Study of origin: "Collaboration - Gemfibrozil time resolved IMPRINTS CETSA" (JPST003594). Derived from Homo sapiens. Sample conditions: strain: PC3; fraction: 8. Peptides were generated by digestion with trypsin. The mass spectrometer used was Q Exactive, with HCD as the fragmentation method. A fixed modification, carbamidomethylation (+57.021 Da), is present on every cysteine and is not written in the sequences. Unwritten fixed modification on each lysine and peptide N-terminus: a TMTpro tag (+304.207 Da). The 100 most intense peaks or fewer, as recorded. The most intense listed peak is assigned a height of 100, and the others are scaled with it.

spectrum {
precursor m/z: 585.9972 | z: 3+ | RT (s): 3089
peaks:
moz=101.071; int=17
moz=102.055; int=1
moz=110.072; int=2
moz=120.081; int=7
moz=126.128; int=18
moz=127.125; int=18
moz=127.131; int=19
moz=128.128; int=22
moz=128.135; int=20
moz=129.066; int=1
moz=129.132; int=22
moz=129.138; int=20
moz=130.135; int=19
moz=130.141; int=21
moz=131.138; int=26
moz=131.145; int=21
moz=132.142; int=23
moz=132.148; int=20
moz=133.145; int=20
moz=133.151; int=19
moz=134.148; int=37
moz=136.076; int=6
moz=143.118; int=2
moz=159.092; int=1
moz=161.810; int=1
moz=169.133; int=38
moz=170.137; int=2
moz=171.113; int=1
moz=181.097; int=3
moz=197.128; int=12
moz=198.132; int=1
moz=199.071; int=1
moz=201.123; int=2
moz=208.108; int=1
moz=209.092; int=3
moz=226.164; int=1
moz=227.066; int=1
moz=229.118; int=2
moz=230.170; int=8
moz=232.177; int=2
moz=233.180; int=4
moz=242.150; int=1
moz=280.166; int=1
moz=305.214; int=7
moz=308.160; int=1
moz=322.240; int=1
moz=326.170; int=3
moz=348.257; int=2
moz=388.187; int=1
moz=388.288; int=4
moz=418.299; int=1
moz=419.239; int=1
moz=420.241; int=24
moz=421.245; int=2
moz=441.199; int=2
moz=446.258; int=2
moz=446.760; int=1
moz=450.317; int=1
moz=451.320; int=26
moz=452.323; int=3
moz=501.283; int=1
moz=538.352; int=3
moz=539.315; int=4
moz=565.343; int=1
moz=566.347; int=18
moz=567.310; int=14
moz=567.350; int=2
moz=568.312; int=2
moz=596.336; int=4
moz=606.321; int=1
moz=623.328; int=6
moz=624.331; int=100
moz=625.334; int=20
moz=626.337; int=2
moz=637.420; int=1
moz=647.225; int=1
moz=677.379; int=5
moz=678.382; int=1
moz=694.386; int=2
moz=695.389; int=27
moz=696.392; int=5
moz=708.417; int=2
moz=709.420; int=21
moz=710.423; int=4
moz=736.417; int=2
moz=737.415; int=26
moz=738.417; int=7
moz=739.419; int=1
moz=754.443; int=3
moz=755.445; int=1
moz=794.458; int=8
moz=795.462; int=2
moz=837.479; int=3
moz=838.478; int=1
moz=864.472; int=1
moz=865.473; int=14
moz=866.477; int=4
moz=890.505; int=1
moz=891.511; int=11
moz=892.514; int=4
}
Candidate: DFGIQPVEDK
Reliability: secure, 99%
PTMs: only the fixed ones
Chemical formula: C67[13C]14H128N14[15N]4O24
Calculated mass: 1754.9700 Da
Matched intensity: 92%
Organism: Homo sapiens
Observed mass: 1754.970 Da
Fragment ions: 451.320 y1, 226.164 y1^2+, 566.347 y2, 695.389 y3, 794.458 y4, 891.511 y5, 446.258 y5^2+, 420.241 b1, 567.310 b2, 624.331 b3, 737.415 b4, 865.473 b5, 677.379 y3-18, 501.283 y6-18^2+, 606.321 b3-18, 539.315 a2, 596.336 a3, 709.420 a4, 837.479 a5, 143.118 int. GI-28, 169.133 int. PV-28, 171.113 int. GI, 197.128 int. PV, 201.123 int. VE-28, 229.118 int. VE, 242.150 int. IQ, 308.160 int. PVE-18, 326.170 int. PVE, 441.199 int. PVED, 101.071 immonium Q, 102.055 immonium E, 120.081 immonium F, 305.214 tag ion, 126.128 tag reporter, 127.125 tag reporter, 127.131 tag reporter, 128.128 tag reporter, 128.135 tag reporter, 129.132 tag reporter, 129.138 tag reporter, 130.135 tag reporter, 130.141 tag reporter, 131.138 tag reporter, 131.145 tag reporter, 132.142 tag reporter, 132.148 tag reporter, 133.145 tag reporter, 133.151 tag reporter, 134.148 tag reporter, 170.137 int. PV-28 iso1, 198.132 int. PV iso1, 421.245 b1 iso1, 446.760 y5^2+ iso1, 452.323 y1 iso1, 567.350 y2 iso1, 568.312 b2 iso1, 625.334 b3 iso1, 626.337 b3 iso2, 678.382 y3-18 iso1, 696.392 y3 iso1, 710.423 a4 iso1, 738.417 b4 iso1, 739.419 b4 iso2, 795.462 y4 iso1, 838.478 a5 iso1, 866.477 b5 iso1, 892.514 y5 iso1